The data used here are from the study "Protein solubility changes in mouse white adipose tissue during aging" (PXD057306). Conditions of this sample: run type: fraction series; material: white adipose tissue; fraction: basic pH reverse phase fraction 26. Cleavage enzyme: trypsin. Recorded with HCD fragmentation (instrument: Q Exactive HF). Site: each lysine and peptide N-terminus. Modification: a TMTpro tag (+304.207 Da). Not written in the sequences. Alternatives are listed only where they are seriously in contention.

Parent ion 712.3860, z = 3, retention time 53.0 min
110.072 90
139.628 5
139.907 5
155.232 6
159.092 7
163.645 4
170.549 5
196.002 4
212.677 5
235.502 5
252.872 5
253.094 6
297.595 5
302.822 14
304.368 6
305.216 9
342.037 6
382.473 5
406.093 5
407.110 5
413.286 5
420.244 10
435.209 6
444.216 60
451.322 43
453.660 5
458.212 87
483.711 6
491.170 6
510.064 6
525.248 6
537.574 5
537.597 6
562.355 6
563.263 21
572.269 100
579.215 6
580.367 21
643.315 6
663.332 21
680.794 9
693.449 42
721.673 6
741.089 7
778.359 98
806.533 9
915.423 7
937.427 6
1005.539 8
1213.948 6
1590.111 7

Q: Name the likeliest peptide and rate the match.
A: DQDDHIDWLLEK
Confidence: 0.99

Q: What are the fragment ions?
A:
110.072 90 immonium H
139.628 5 unknown
139.907 5 unknown
155.232 6 unknown
159.092 7 immonium W
163.645 4 unknown
170.549 5 unknown
196.002 4 unknown
212.677 5 unknown
235.502 5 unknown
252.872 5 unknown
253.094 6 internal-DH
297.595 5 unknown
302.822 14 unknown
304.368 6 unknown
305.216 9 whole tag
342.037 6 unknown
382.473 5 unknown
406.093 5 unknown
407.110 5 unknown
413.286 5 unknown
420.244 10 b1
435.209 6 unknown
444.216 60 unknown
451.322 43 y1
453.660 5 unknown
458.212 87 b5(2+)
483.711 6 unknown
491.170 6 unknown
510.064 6 unknown
525.248 6 unknown
537.574 5 unknown
537.597 6 unknown
562.355 6 y2-H2O
563.263 21 b7-H2O(2+)
572.269 100 b7(2+)
579.215 6 unknown
580.367 21 y2
643.315 6 unknown
663.332 21 b3
680.794 9 unknown
693.449 42 y3
721.673 6 unknown
741.089 7 unknown
778.359 98 b4
806.533 9 y4
915.423 7 b5
937.427 6 unknown
1005.539 8 unknown
1213.948 6 unknown
1590.111 7 unknown

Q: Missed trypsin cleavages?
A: Count: 0.

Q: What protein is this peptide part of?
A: Vacuolar protein sorting-associated protein 41 homolog (Vps41, Q5KU39), residues 360 to 371.